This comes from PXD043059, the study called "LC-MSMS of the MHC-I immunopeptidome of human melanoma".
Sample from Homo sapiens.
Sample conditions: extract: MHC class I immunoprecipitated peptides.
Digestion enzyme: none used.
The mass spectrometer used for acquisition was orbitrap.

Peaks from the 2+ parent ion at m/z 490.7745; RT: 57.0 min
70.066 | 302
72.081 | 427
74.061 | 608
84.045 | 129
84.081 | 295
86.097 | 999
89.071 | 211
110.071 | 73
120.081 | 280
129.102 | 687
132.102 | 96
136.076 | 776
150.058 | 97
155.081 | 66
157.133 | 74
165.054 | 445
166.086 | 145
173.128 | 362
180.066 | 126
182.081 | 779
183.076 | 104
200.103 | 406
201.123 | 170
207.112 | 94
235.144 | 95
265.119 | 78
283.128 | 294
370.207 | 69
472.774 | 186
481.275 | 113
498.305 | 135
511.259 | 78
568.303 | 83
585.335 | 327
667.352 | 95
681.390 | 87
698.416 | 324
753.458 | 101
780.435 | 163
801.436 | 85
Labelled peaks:
  182.081 y1 +Y
  283.128 y2 +T
  201.123 b2 +SL
  585.335 b6
  698.416 b7 +L
  265.119 y2-18
  568.303 b6-17
  681.390 b7-17
  173.128 a2
  370.207 internal-AANL
  74.061 Imm-T
  84.081 Imm-K-17
  86.097 Imm-L/I
  136.076 Imm-Y
Assignment: SLKAANLTY
Confidence in the match: 99%
Modifications: none | Molecular formula: C44H73N11O14 | From protein: Dual specificity protein phosphatase 10 (DUSP10, Q9Y6W6) | Organism: Homo sapiens | Neutral mass: 979.534 Da | Order taken from the database: S1-L2, K3-N6